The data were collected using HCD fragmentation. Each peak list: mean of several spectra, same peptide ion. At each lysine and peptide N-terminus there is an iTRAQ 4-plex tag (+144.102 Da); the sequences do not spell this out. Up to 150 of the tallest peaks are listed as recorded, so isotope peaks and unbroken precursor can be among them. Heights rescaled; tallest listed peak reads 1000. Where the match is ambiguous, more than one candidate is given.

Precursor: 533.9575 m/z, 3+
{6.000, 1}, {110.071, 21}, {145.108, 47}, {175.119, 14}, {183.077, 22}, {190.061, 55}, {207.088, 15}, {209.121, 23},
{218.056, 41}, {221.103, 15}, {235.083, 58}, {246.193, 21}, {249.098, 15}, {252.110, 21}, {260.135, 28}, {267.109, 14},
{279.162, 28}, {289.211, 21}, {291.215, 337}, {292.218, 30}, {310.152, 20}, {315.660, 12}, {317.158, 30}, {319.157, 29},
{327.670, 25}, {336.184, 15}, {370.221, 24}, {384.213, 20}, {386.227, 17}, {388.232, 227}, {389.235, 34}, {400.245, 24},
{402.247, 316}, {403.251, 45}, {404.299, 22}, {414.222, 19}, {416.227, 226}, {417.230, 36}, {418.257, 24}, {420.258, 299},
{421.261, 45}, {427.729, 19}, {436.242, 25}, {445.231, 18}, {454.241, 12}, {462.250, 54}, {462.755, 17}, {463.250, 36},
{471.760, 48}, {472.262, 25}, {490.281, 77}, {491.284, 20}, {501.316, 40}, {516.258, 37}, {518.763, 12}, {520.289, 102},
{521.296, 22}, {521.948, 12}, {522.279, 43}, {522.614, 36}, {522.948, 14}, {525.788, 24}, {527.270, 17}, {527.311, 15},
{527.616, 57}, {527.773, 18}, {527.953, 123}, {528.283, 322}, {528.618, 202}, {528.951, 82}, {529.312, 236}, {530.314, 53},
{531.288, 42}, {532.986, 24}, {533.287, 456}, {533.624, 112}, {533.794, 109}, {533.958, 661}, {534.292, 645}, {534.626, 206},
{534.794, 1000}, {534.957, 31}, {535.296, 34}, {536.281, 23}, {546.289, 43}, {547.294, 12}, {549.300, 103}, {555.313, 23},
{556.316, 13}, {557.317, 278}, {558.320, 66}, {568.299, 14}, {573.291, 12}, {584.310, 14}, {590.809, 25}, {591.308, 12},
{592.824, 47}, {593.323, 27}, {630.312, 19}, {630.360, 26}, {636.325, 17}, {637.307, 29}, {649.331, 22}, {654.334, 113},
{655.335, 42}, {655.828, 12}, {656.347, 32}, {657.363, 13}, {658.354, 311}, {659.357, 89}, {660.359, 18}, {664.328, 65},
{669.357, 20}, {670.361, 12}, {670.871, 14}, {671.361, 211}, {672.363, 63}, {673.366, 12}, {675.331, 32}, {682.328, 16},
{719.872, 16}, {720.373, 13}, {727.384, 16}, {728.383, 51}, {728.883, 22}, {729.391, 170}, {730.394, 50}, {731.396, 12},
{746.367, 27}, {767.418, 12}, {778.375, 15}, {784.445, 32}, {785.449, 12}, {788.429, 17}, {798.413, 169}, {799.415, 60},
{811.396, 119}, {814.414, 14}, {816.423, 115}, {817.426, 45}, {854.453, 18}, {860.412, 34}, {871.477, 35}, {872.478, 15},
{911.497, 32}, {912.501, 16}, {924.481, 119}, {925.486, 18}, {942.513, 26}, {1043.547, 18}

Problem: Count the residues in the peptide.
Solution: Its length is 12 residues.

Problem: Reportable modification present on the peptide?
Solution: No modification to report.

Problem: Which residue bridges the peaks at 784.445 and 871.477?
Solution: For a gap of 87.032, the match is serine (S), with residue mass 87.032.

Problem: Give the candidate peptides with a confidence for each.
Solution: DGVIEASINHEK (prob. 99%)

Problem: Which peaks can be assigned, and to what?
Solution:
533.958	precursor 3+
534.292	precursor 3+ isotope
291.215	y1
528.283	precursor-NH3 3+
402.247	y2-H2O
658.354	b5
420.258	y2
557.317	y3
529.312	b4
388.232	a3
416.227	b3
671.361	y4
534.626	precursor 3+ 2nd isotope
528.618	precursor-NH3 3+ isotope
729.391	b6
798.413	b7-H2O
527.953	precursor-H2O 3+
816.423	b7
654.334	y4-NH3
659.357	b5 isotope
528.951	precursor-NH3 3+ 2nd isotope
558.320	y3 isotope
672.363	y4 isotope
799.415	b7-H2O isotope
530.314	b4 isotope
730.394	b6 isotope
471.760	y7 2+
592.824	y9 2+
145.108	tag ion
421.261	y2 isotope
817.426	b7 isotope
403.251	y2-H2O isotope
655.335	y4-NH3 isotope
501.316	a4
417.230	b3 isotope
871.477	y6
389.235	a3 isotope
784.445	y5
656.347	y4-NH3 2nd isotope
911.497	b8-H2O
534.957	precursor 3+ 3rd isotope
292.218	y1 isotope
317.158	b2
279.162	y3 2+
260.135	b1
593.323	y9 2+ isotope
942.513	y7
630.360	a5
327.670	y4-NH3 2+
472.262	y7 2+ isotope
590.809	b10 2+
436.242	y6 2+
536.281	y8 2+
252.110	NH internal
110.071	H immonium
384.213	y5-NH3 2+
427.729	y6-NH3 2+
527.773	y8-NH3 2+
1043.547	b9
660.359	b5 2nd isotope
854.453	y6-NH3
788.429	a7
912.501	b8-H2O isotope
249.098	HE-H2O internal
872.478	y6 isotope
336.184	y4 2+
670.871	y11 2+
584.310	y9-NH3 2+
267.109	HE internal
591.308	b10 2+ isotope
673.366	y4 2nd isotope
767.418	y5-NH3
731.396	b6 2nd isotope
785.449	y5 isotope

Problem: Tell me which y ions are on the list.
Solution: y1, y2, y3, y4, y5, y6, y7, y8, y9 and y11.

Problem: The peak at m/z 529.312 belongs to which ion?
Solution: mz=529.312; ion=b4; description=the first 4 residues (DGVI), charge 1+

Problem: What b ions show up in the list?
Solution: b1, b2, b3, b4, b5, b6, b7, b9 and b10.